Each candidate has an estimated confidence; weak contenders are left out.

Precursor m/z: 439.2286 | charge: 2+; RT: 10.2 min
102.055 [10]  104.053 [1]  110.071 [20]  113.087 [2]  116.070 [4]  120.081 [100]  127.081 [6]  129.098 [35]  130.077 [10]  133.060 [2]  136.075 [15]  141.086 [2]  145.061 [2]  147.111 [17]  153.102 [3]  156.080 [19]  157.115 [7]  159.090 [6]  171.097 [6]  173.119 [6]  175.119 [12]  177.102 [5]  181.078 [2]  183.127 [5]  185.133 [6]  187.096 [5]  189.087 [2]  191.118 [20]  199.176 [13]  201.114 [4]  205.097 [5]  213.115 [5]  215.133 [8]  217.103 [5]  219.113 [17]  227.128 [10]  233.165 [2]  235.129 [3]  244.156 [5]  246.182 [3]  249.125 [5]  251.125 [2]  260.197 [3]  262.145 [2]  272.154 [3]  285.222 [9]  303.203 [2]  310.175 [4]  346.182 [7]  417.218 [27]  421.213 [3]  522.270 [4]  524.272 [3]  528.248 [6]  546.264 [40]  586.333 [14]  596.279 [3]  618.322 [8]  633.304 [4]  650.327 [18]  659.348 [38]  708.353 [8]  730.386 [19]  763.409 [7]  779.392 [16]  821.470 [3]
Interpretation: FAIEAGNR [secure]
Modified residues: none
Elemental formula: C38H60N12O12
Monoisotopic mass: 876.4454 Da
Mass error: -3.1 ppm
Bonds covered: 6 of 7
Precursor neutral mass: 876.443 Da
Order taken from the database: G6-N7
Peak assignments:
immonium E	102.055
immonium F	120.081
y1	175.119
a2	191.118
b2	219.113
y3	346.182
y4	417.218
y5-H2O	528.248
y5	546.264
y6	659.348
y7	730.386

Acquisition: Enzyme: trypsin.